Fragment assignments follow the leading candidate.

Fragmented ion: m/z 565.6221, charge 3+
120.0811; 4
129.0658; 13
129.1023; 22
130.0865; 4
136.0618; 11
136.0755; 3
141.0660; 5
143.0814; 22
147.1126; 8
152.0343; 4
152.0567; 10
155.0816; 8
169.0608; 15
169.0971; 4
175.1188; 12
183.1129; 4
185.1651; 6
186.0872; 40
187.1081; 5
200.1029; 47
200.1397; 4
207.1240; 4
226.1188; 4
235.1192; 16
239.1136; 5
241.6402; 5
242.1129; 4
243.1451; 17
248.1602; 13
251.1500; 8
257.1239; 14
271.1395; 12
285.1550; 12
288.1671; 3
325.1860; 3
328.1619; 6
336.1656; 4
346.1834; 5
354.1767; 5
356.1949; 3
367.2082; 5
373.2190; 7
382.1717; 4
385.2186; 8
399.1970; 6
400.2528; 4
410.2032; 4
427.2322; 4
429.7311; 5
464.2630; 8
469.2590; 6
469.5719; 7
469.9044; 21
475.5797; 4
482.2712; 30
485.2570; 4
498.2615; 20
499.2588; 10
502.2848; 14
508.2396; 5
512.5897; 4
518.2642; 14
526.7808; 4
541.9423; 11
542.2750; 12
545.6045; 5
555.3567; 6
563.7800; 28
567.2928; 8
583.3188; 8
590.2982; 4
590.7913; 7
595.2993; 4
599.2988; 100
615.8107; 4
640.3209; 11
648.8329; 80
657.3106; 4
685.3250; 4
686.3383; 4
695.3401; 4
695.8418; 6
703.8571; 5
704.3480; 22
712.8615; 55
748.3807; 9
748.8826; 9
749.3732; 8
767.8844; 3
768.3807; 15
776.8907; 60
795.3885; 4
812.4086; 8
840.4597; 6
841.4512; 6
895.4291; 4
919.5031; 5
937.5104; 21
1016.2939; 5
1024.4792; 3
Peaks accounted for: 175.1188 = y1 | 346.1834 = y3 | 502.2848 = y4 | 429.7311 = y8^2 | 563.7800 = y10^2 | 599.2988 = y11^2 | 648.8329 = y12^2 | 712.8615 = y13^2 | 748.3807 = y14^2 | 499.2588 = y14^3 | 776.8907 = y15^2 | 518.2642 = y15^3 | 812.4086 = y16^2 | 541.9423 = y16^3 | 143.0814 = b2 | 200.1029 = b3 | 271.1395 = b4 | 399.1970 = b5 | 498.2615 = b6 | 703.8571 = b15^2 | 485.2570 = y4-NH3 | 657.3106 = y6-NH3 | 590.2982 = y11-H2O^2 | 590.7913 = y11-NH3^2 | 640.3209 = y12-NH3^2 | 704.3480 = y13-NH3^2 | 767.8844 = y15-H2O^2 | 768.3807 = y15-NH3^2 | 382.1717 = b5-NH3 | 410.2032 = b9-H2O^2 | 695.3401 = b15-NH3^2 | 243.1451 = a4 | 129.0658 = AG internal | 257.1239 = GAQ internal | 328.1619 = AGAQ internal | 356.1949 = GAQV internal | 542.2750 = y16^3 M+1 | 695.8418 = b15-NH3^2 M+1 | 748.8826 = y14^2 M+1
Suggested sequence: AAGAQVAMHAIGDRGNR - confident
Elemental formula: C68H115N27O22S
Monoisotopic mass: 1693.8431 Da
Intensity explained: 60%
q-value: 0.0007
Protein: Metal-dependent hydrolase (CCNA_00695, A0A0H3C7L1)
Measured neutral mass: 1693.844 Da

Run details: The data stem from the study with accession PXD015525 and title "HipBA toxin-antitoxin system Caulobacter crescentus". Species: Caulobacter vibrioides NA1000. Cells lysed by pressure disruption, TCA/acetone protein precipitation, Lys-C/trypsin digestion, SCX fractionation, Fe-IMAC phosphopeptide enrichment; nano-LC C18 reversed phase, Q Exactive data-dependent MS/MS, positive mode. Experimental condition: strain: NA1000; material: cells; genotype: wild type; time: exponential phase; medium: PYE; extract: SCX fraction, IMAC phosphopeptide enrichment. The protease here was trypsin. Instrument used: Q Exactive. Fragmentation used: HCD.